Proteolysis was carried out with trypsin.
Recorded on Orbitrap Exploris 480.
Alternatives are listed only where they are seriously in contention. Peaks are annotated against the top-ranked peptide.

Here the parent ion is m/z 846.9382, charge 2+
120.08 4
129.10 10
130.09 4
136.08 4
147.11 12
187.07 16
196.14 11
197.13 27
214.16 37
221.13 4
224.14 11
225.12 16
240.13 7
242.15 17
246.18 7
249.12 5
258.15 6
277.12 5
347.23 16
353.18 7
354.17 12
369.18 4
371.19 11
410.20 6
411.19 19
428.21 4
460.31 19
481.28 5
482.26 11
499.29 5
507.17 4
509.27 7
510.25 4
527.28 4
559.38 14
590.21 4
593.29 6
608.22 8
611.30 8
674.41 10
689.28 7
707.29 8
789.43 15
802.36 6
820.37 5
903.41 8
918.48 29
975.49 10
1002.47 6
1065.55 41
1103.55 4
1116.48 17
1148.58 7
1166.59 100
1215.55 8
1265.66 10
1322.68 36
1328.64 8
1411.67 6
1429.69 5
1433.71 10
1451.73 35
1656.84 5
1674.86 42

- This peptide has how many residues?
  Residue count: 15.

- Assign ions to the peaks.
  imm. F (120.08), y1-18 (129.10), y1-17 (130.09), y1 (147.11), internal EG (187.07), a2 (214.16), internal TF-28 (221.13), b2-18 (224.14), b2-17 (225.12), internal GVT-18 (240.13), b2 (242.15), y2 (246.18), internal TF (249.12), internal GVT (258.15), internal FE (277.12), y3 (347.23), b3-18 (353.18), b3-17 (354.17), b3 (371.19), b4-18 (410.20), b4-17 (411.19), b4 (428.21), y4 (460.31), a5 (499.29), internal FEDD (507.17), b5-18 (509.27), b5-17 (510.25), b5 (527.28), y5 (559.38), b6-17 (611.30), y6 (674.41), y7 (789.43), y8 (918.48), y9 (1065.55), b10-18 (1116.48), y10-18 (1148.58), y10 (1166.59), b11-18 (1215.55), y11 (1265.66), y12 (1322.68), b12-18 (1328.64), b13-18 (1429.69), y13-18 (1433.71), y13 (1451.73)

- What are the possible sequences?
  QLEGVTFEDDVLTVK, probability 99%

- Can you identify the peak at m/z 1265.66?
  The peak at m/z 1265.66 belongs to y11, i.e. the last 11 residues (VTFEDDVLTVK), charge 1+.